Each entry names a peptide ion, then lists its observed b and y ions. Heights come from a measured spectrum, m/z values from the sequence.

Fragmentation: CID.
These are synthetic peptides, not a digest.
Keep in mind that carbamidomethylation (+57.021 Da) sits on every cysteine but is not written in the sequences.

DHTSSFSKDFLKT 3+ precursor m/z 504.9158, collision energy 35
181.1259 ... 2 y3(2+)
221.0901 ... 1 b4(2+)
248.1605 ... 36 y2
253.0931 ... 128 b2
312.1736 ... 2 y5(2+)
338.1403 ... 2 b6(2+)
354.1408 ... 21 b3
361.2445 ... 10 y3
376.2211 ... 24 y6(2+)
381.6563 ... 4 b7(2+)
419.7371 ... 19 y7(2+)
441.1729 ... 7 b4
445.7038 ... 22 b8(2+)
493.2713 ... 999 y8(2+)
508.3130 ... 12 y4
528.2049 ... 24 b5
536.7873 ... 14 y9(2+)
576.7515 ... 62 b10(2+)
580.3033 ... 41 y10(2+)
623.3399 ... 65 y5
630.8271 ... 170 y11(2+)
633.2935 ... 126 b11(2+)
675.2733 ... 29 b6
697.3409 ... 177 b12(2+)
699.3566 ... 4 y12(2+)
751.4349 ... 12 y6
762.3053 ... 50 b7
838.4669 ... 10 y7
890.4003 ... 14 b8
985.5353 ... 5 y8
1005.4272 ... 7 b9
1072.5674 ... 1 y9
1152.4956 ... 10 b10
1265.5797 ... 27 b11

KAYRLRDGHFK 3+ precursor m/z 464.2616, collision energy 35
147.1128 ... 55 y1
182.1050 ... 3 b3(2+)
200.1394 ... 3 b2
216.1237 ... 3 y3(2+)
244.6344 ... 4 y4(2+)
260.1555 ... 10 b4(2+)
294.1812 ... 136 y2
302.1479 ... 2 y5(2+)
363.2027 ... 7 b3
380.1985 ... 10 y6(2+)
394.7481 ... 59 b6(2+)
431.2401 ... 42 y3
436.7405 ... 72 y7(2+)
480.7723 ... 41 b8(2+)
488.2616 ... 80 y4
514.7911 ... 20 y8(2+)
549.3018 ... 919 b9(2+)
596.3227 ... 56 y9(2+)
603.2885 ... 39 y5
622.8360 ... 783 b10(2+)
631.8412 ... 999 y10(2+)
632.3879 ... 591 b5
759.3896 ... 3 y6
788.4890 ... 4 b6
872.4737 ... 1 y7
903.5159 ... 24 b7
960.5374 ... 1 b8
1028.5748 ... 1 y8

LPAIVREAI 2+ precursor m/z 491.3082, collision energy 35
203.1390 ... 8 y2
211.1441 ... 68 b2
282.1812 ... 107 b3
294.1792 ... 1 y5(2+)
325.7210 ... 5 b6(2+)
332.1816 ... 4 y3
350.7213 ... 2 y6(2+)
386.2398 ... 12 y7(2+)
390.2423 ... 19 b7(2+)
395.2653 ... 76 b4
425.7609 ... 223 b8(2+)
434.7662 ... 999 y8(2+)
488.2827 ... 2 y4
494.3337 ... 1 b5
587.3511 ... 268 y5
650.4348 ... 15 b6
700.4352 ... 123 y6
771.4723 ... 265 y7
779.4774 ... 13 b7
850.5145 ... 49 b8
868.5251 ... 56 y8

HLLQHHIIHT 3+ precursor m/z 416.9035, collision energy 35
120.0655 ... 32 y1
126.0788 ... 1 b2(2+)
129.0659 ... 17 y2(2+)
242.1499 ... 15 y4(2+)
246.6501 ... 5 b4(2+)
251.1503 ... 313 b2
257.1244 ... 85 y2
310.6794 ... 305 y5(2+)
315.1795 ... 129 b5(2+)
364.2343 ... 78 b3
370.2085 ... 318 y3
379.2088 ... 151 y6(2+)
383.7090 ... 999 b6(2+)
440.2510 ... 283 b7(2+)
443.2381 ... 13 y7(2+)
483.2926 ... 182 y4
492.2929 ... 152 b4
496.7931 ... 429 b8(2+)
499.7802 ... 388 y8(2+)
556.3222 ... 227 y9(2+)
565.3225 ... 383 b9(2+)
620.3515 ... 91 y5
629.3518 ... 297 b5
757.4104 ... 19 y6
766.4107 ... 13 b6
879.4948 ... 23 b7
885.4689 ... 1 y7
992.5789 ... 18 b8

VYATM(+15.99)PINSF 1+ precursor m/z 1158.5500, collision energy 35
367.1612 ... 21 y3
435.2238 ... 2 b4
480.2453 ... 2 y4
577.2980 ... 999 y5
582.2592 ... 148 b5
679.3120 ... 20 b6
724.3334 ... 121 y6
792.3961 ... 182 b7
825.3811 ... 123 y7
896.4182 ... 123 y8
906.4390 ... 185 b8
993.4710 ... 218 b9
1059.4816 ... 43 y9

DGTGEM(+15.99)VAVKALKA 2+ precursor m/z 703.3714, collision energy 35
218.1499 ... 160 y2
274.1034 ... 25 b3
331.1248 ... 130 b4
331.2340 ... 130 y3
350.7394 ... 6 y7(2+)
400.2737 ... 7 y8(2+)
402.2711 ... 260 y4
460.1674 ... 78 b5
473.7914 ... 62 y9(2+)
502.7395 ... 33 b10(2+)
530.3661 ... 636 y5
538.2581 ... 133 b11(2+)
538.3126 ... 133 y10(2+)
566.8234 ... 284 y11(2+)
594.8001 ... 30 b12(2+)
607.2028 ... 53 b6
617.3472 ... 241 y12(2+)
629.4344 ... 253 y6
645.8579 ... 999 y13(2+)
658.8476 ... 112 b13(2+)
706.2712 ... 15 b7
777.3083 ... 110 b8
799.5400 ... 245 y8
876.3768 ... 302 b9
946.5754 ... 277 y9
1004.4717 ... 48 b10
1075.5088 ... 345 b11
1075.6180 ... 345 y10
1132.6394 ... 76 y11
1188.5929 ... 936 b12
1233.6871 ... 4 y12

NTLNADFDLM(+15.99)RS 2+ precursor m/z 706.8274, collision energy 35
216.0979 ... 75 b2
262.1510 ... 101 y2
329.1819 ... 146 b3
409.1864 ... 174 y3
443.2249 ... 135 b4
450.2000 ... 5 y7(2+)
514.2620 ... 214 b5
522.2704 ... 198 y4
599.2820 ... 496 y10(2+)
629.2889 ... 130 b6
637.2974 ... 448 y5
649.8059 ... 78 y11(2+)
654.3061 ... 999 b11(2+)
776.3574 ... 86 b7
784.3658 ... 400 y6
891.3843 ... 93 b8
899.3928 ... 637 y7
970.4299 ... 539 y8
1004.4683 ... 56 b9
1084.4728 ... 900 y9
1151.5038 ... 61 b10
1197.5569 ... 252 y10
1298.6045 ... 1 y11
1307.6049 ... 1 b11

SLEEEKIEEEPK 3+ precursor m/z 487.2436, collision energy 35
147.1128 ... 9 y1
187.1077 ... 4 y3(2+)
201.1234 ... 153 b2
244.1656 ... 36 y2
316.1503 ... 8 y5(2+)
330.1660 ... 31 b3
358.6767 ... 15 b6(2+)
372.6924 ... 41 y6(2+)
373.2082 ... 31 y3
415.2187 ... 25 b7(2+)
436.7398 ... 16 y7(2+)
501.2611 ... 51 y8(2+)
502.2508 ... 37 y4
565.7824 ... 182 y9(2+)
588.2512 ... 16 b5
608.7826 ... 50 b10(2+)
630.3037 ... 999 y10(2+)
631.2933 ... 838 y5
657.3090 ... 27 b11(2+)
686.8458 ... 22 y11(2+)
716.3461 ... 18 b6
744.3774 ... 18 y6
829.4302 ... 4 b7
958.4728 ... 2 b8
1087.5154 ... 3 b9

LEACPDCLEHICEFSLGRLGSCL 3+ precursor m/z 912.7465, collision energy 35
292.1326 ... 49 y2
314.1711 ... 114 b3
353.1892 ... 39 y6(2+)
379.1646 ... 114 y3
436.1860 ... 47 y4
438.2420 ... 45 y8(2+)
474.2017 ... 233 b4
481.7580 ... 30 y9(2+)
549.2701 ... 199 y5
555.2922 ... 72 y10(2+)
571.2545 ... 51 b5
613.2524 ... 64 b10(2+)
619.8135 ... 53 y11(2+)
669.7945 ... 134 b11(2+)
686.2814 ... 318 b6
705.3712 ... 184 y6
749.8098 ... 142 b12(2+)
756.3709 ... 159 y13(2+)
762.3927 ... 999 y7
814.3311 ... 285 b13(2+)
824.9003 ... 343 y14(2+)
875.4767 ... 499 y8
887.8653 ... 289 b14(2+)
889.4216 ... 205 y15(2+)
945.9637 ... 128 y16(2+)
962.5088 ... 402 y9
1025.9790 ... 199 y17(2+)
1083.4924 ... 157 y18(2+)
1088.4387 ... 113 b9
1109.5771 ... 202 y10
1151.0267 ... 749 b19(2+)
1223.0535 ... 153 b21(2+)
1225.4977 ... 94 b10
1238.6198 ... 303 y11
1303.0687 ... 87 b22(2+)
1312.0740 ... 112 y22(2+)
1338.5817 ... 46 b11
1398.6504 ... 140 y12
1498.6123 ... 12 b12
1511.7345 ... 39 y13
1648.7935 ... 10 y14
1774.7234 ... 11 b14
1777.8361 ... 6 y15